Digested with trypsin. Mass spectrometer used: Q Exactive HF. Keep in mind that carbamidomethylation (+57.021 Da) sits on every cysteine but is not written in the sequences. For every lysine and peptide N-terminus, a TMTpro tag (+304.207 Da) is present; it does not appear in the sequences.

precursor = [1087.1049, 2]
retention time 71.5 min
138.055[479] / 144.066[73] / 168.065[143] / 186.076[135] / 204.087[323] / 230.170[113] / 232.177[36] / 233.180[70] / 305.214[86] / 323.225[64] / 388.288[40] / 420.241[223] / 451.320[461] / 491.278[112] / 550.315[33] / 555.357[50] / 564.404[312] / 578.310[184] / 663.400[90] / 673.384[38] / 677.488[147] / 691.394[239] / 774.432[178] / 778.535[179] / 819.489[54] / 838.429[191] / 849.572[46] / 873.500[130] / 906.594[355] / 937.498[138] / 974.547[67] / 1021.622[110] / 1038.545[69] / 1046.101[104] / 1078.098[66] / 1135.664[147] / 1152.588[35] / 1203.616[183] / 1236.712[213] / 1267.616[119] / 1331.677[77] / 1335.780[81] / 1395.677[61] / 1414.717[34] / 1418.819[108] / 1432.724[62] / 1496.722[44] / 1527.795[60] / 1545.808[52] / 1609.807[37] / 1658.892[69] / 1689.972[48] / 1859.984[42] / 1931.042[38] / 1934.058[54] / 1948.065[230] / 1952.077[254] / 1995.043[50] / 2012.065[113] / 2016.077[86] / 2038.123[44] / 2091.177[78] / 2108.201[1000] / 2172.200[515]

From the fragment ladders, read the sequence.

Neutral mass 2172.195 Da (precursor m/z 1087.1049, 2+).

Take water plus a proton (19.018) as the start and read the y series from the C-terminus:
y1 451.320: +432.302 = K(+304.21)
y2 564.404: +113.084 = L/I
y3 677.488: +113.084 = L/I
y4 778.535: +101.047 = T
y5 849.572: +71.037 = A
y6 906.594: +57.022 = G
y7 1021.622: +115.028 = D
y8 1135.664: +114.042 = N
y9 1236.712: +101.048 = T
y10 1335.780: +99.068 = V
Going from the last y ion to the whole peptide (MH+): 837.42 = a gap, not read here

Starting from a proton (1.007), the b series reads from the N-terminus:
b1 420.241: +419.234 = D with the terminal +304.21
b2 491.278: +71.037 = A
b3 578.310: +87.032 = S
b4 691.394: +113.084 = L/I
b5 838.429: +147.035 = M(+15.99)
b6 937.498: +99.069 = V
b7 1038.545: +101.047 = T
b8 1152.588: +114.043 = N
b9 1267.616: +115.028 = D
b 1395.677: +128.061 = a gap (could be Q, or A + G, in either order)
b 1496.722: +101.045 = T
b 1609.807: +113.085 = L/I
The whole peptide (MH+ - H2O) lies 545.38 above the last b ion, matching a gap (could be K(+304.21) + L/I, in either order)

We match the spectrum to DASLM[Oxidation]VTNDGATILK, calculated mass 2172.196 Da. Caveat: nothing in these steps tells L from I.

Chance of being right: 99%
Assignments:
m/z 305.214: intact tag
m/z 420.241: b1+
m/z 451.320: y1+
m/z 491.278: b2+
m/z 550.315: a3+
m/z 564.404: y2+
m/z 578.310: b3+
m/z 663.400: a4+
m/z 673.384: b4-H2O+
m/z 677.488: y3+
m/z 691.394: b4+
m/z 774.432: b5-CH4SO+
m/z 778.535: y4+
m/z 838.429: b5+
m/z 849.572: y5+
m/z 873.500: b6-CH4SO+
m/z 906.594: y6+
m/z 937.498: b6+
m/z 974.547: b7-CH4SO+
m/z 1021.622: y7+
m/z 1038.545: b7+
m/z 1078.098: prec-H2O++
m/z 1135.664: y8+
m/z 1152.588: b8+
m/z 1203.616: b9-CH4SO+
m/z 1236.712: y9+
m/z 1267.616: b9+
m/z 1331.677: b11-CH4SO+
m/z 1335.780: y10+
m/z 1395.677: b11+
m/z 1418.819: y11-CH4SO+
m/z 1432.724: b12-CH4SO+
m/z 1496.722: b12+
m/z 1545.808: b13-CH4SO+
m/z 1609.807: b13+
m/z 1658.892: b14-CH4SO+
m/z 1689.972: y14-CH4SO+